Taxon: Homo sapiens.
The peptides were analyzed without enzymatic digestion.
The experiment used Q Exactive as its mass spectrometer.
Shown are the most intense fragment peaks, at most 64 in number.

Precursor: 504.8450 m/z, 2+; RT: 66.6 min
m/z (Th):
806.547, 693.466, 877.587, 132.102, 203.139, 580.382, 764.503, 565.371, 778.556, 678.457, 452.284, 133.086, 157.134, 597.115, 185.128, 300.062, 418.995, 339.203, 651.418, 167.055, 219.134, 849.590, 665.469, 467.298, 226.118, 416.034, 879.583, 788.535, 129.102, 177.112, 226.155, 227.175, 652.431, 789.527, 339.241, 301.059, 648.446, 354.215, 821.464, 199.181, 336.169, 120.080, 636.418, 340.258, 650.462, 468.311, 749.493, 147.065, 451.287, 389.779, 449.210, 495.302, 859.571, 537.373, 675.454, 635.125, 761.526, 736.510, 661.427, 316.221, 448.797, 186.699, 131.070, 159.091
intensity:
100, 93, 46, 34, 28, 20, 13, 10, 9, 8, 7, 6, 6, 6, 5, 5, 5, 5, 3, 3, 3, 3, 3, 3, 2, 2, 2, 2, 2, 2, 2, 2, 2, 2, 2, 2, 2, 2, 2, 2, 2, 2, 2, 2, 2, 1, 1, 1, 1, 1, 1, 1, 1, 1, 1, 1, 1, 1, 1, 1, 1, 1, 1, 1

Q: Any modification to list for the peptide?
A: No modification to report.

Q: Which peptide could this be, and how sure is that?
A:
  KPQLLLLAL [firm, 99%]

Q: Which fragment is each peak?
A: 806.547 b7, 693.466 b6, 877.587 b8, 132.102 y1, 203.139 y2, 580.382 b5, 565.371 int. PQLLL, 778.556 a7, 678.457 int. PQLLLL, 452.284 int. PQLL, 185.128 y2-H2O, 339.203 int. PQL, 849.590 a8, 665.469 a6, 467.298 b4, 226.118 int. PQ, 788.535 b7-H2O, 226.155 b2, 227.175 int. LL, 789.527 b7-NH3, 354.215 b3, 199.181 int. LL-CO, 340.258 int. LLL, 859.571 b8-H2O, 675.454 b6-H2O, 316.221 y3